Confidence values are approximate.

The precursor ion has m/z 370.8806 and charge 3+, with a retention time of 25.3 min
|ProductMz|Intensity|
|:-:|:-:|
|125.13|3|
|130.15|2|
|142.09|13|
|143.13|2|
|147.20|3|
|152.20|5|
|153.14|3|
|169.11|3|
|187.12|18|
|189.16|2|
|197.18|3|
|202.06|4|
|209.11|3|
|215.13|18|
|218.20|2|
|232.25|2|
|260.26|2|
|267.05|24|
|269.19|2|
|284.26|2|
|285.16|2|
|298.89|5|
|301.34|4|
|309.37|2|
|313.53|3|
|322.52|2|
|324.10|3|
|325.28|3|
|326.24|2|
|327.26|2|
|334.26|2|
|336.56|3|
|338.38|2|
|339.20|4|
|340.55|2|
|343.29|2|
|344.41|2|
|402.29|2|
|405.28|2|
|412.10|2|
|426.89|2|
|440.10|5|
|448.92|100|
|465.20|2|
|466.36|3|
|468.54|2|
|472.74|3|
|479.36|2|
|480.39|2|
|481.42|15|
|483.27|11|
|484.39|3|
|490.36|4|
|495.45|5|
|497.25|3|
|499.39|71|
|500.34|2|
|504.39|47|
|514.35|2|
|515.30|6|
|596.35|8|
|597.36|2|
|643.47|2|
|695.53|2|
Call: LTSNVLQHAK
Confidence: confident
PTMs: none
Mass error: +0.6 ppm
Explained intensity: 53%
Bond coverage: 8 of 9
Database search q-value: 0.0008
Protein: D-3-phosphoglycerate dehydrogenase 1 (SER3, P40054)
Residues: 112-121
Observed mass: 1109.620 Da
Ion assignments: 147.20 is y1; 187.12 is a2; 197.18 is b2-18; 215.13 is b2; 218.20 is y2; 405.28 is y7^2+; 448.92 is y8^2+; 483.27 is y4; 484.39 is y4 isotope; 499.39 is y9^2+; 515.30 is b5; 596.35 is y5; 597.36 is y5 isotope; 695.53 is y6

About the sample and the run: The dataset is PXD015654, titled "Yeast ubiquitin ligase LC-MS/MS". This sample is of Saccharomyces cerevisiae origin. Recorded for this sample: material: cells; medium: synthetic complete medium (SILAC light/heavy); time: early logarithmic phase. Peptides were produced with trypsin as the protease. The measurements used LTQ Orbitrap Velos as the mass spectrometer and CID for fragmentation. Low-resolution MS/MS; allow 0.5 m/z on fragment masses.